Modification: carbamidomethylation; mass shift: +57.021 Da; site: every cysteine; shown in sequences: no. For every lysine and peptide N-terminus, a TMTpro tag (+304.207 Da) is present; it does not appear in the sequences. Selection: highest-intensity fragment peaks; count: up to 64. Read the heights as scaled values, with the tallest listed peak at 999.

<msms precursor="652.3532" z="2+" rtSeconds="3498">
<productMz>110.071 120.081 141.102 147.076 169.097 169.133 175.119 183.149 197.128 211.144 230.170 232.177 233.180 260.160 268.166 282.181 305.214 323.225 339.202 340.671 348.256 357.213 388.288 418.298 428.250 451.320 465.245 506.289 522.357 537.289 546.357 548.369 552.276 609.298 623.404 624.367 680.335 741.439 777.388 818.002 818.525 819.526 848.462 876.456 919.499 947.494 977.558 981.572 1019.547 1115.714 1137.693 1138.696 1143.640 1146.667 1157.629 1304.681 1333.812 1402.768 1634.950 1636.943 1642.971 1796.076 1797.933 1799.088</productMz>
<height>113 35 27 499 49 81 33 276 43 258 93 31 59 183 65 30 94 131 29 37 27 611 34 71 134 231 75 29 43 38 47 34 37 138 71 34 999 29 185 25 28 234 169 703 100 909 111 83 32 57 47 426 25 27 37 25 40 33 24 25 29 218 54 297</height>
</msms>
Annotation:
| m/z | ion |
|---|---|
| 680.335 | b4 |
| 947.494 | b7 |
| 876.456 | b6 |
| 357.213 | y3 |
| 147.076 | y1 |
| 183.149 | internal-PL-CO |
| 211.144 | internal-PL |
| 777.388 | b5 |
| 260.160 | y2 |
| 848.462 | a6 |
| 609.298 | b3 |
| 428.250 | y4 |
| 919.499 | a7 |
| 305.214 | whole tag |
| 169.133 | internal-PV-CO |
| 465.245 | b1 |
| 268.166 | internal-APV |
| 169.097 | internal-AP |
| 197.128 | internal-PV |
| 1157.629 | b9 |
| 552.276 | b2 |
| 624.367 | y6 |
| 282.181 | internal-APL |
| 339.202 | y3-H2O |
| 141.102 | internal-AP-CO |
Putative peptide: CSGAPVAPLQ (99%)
Chemical formula: C50[13C]7H95N13[15N]2O17S
Theoretical neutral mass: 1302.6927 Da
Precursor error: -0.6 ppm
Share of listed intensity explained: 66%
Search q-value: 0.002
Source protein: Calcium/calmodulin-dependent protein kinase type II subunit beta (Camk2b, P08413)
Protein positions: 533-542
Specificity: one end was not made by the enzyme

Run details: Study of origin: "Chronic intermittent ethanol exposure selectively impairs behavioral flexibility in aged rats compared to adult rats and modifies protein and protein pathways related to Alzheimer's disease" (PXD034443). Biological source: Rattus norvegicus. The sample: material: hippocampus; time: aged (70 weeks old at start); tmt mix: ethanol gavage and water gavage rats; fraction: 22. Proteolysis: trypsin. Spectrometer: Q Exactive HF.